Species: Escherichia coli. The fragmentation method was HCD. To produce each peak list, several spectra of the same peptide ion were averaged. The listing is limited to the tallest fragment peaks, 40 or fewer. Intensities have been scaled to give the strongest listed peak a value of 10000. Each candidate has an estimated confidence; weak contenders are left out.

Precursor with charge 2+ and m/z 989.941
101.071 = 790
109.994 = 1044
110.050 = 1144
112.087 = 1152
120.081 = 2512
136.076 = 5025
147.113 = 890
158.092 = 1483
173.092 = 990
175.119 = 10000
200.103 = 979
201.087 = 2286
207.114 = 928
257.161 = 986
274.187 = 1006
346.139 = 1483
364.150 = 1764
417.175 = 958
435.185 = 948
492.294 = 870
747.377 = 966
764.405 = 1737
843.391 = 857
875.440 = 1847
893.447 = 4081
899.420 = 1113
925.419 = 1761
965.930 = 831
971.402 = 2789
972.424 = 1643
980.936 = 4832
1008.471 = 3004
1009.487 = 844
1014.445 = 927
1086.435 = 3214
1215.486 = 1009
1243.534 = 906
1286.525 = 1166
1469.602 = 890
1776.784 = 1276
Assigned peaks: 101.071 Imm-Q | 112.087 Imm-R-NH3 | 120.081 Imm-F | 136.076 Imm-Y | 158.092 y1-NH3 | 173.092 a2 | 175.119 y1 | 200.103 int(AQ) | 201.087 b2 | 257.161 y2-NH3 | 274.187 y2 | 346.139 b3-H2O | 364.150 b3 | 417.175 b4-H2O | 435.185 b4 | 492.294 y4 | 747.377 y7-NH3 | 764.405 y7 | 875.440 y8-H2O | 893.447 y8 | 925.419 y17^2+ | 971.402 b9 | 980.936 precursor-H2O^2+ | 1008.471 y9 | 1009.487 y9 M+1 | 1086.435 b10 | 1215.486 b11 | 1286.525 y12-NH3
Candidate: EAYAQLSADDENASFAVR, carrying a sodium ion in place of a proton (+21.982 Da) at an undetermined site (0.99)
Source protein: Phosphoenolpyruvate synthase (ppsA, P23538) | Protein positions: 110-127 | Protein's organism: Escherichia coli